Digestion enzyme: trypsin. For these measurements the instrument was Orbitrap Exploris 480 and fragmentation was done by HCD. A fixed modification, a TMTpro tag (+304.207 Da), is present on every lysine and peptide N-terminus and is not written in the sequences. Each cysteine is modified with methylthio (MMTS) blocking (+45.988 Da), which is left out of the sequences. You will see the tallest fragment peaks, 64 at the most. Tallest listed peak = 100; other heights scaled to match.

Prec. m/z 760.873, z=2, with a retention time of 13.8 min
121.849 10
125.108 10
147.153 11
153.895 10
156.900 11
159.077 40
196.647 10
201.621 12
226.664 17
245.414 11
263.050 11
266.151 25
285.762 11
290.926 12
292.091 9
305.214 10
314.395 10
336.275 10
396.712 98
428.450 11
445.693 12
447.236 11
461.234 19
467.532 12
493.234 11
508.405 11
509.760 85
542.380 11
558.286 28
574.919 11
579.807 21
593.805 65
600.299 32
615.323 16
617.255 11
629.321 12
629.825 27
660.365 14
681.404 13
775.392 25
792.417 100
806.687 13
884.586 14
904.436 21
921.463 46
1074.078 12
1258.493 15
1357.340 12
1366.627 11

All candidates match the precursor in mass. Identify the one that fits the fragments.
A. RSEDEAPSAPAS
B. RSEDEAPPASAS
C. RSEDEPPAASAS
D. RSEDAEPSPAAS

C (RSEDEPPAASAS).

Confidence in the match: high
Identified fragments: b4 792.417 | b6++ 509.760 | b8++ 593.805 | b5 921.463 | y2-H2O 159.077 | y7 600.299 | b7++ 558.286 | int PPA 266.151 | b4-NH3 775.392 | b5-NH3 904.436 | b3-NH3 660.365 | b9++ 629.321 | tag ion 305.214